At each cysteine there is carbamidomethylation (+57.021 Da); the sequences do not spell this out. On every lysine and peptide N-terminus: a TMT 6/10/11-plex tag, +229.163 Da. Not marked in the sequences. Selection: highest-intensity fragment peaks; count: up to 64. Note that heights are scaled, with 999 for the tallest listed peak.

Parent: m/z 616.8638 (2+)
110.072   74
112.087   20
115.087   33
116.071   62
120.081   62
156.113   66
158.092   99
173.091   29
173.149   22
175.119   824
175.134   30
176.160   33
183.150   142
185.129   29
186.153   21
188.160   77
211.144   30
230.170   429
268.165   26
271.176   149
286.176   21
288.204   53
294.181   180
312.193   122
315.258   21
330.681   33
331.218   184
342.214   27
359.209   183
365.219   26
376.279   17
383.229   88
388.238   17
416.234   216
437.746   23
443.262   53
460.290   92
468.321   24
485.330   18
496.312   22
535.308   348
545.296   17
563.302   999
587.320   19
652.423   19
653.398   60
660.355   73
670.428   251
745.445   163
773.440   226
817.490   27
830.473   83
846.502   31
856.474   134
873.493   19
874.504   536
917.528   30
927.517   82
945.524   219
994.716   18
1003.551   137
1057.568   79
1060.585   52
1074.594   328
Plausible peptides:
- EGFPITALR, tentative, 50%
- EGFPITAIR, tentative, 50%
Mass alone cannot separate the I and L versions.
Fragment ions, assuming the first: 112.09 -> R-NH3 immonium | 120.08 -> F immonium | 158.09 -> y1-NH3 | 173.09 -> int(TA) | 175.12 -> y1 | 183.15 -> int(PI-CO) | 185.13 -> int(AL) | 211.14 -> int(PI) | 230.17 -> intact tag | 268.17 -> int(ITA-H2O) | 271.18 -> y2-NH3 | 286.18 -> int(ITA) | 288.20 -> y2 | 294.18 -> int(PIT-H2O) | 312.19 -> int(PIT) | 331.22 -> a1 | 342.21 -> y3-NH3 | 359.21 -> b1 | 383.23 -> int(PITA) | 388.24 -> a2 | 416.23 -> b2 | 443.26 -> y4-NH3 | 460.29 -> y4 | 496.31 -> int(PITAL) | 535.31 -> a3 | 545.30 -> b3-H2O | 563.30 -> b3 | 653.40 -> y6-NH3 | 660.36 -> b4 | 670.43 -> y6 | 745.45 -> a5 | 773.44 -> b5 | 817.49 -> y7 | 856.47 -> b6-H2O | 917.53 -> a7 | 927.52 -> b7-H2O | 945.52 -> b7

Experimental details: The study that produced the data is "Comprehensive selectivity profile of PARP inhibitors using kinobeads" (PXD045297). The sample material stems from Homo sapiens. Recorded for this sample: material: lysate mix of HEK293, K-562, HepG2 cells and placenta; method: kinobeads pull-down, TMT labelled. Proteolysis: trypsin.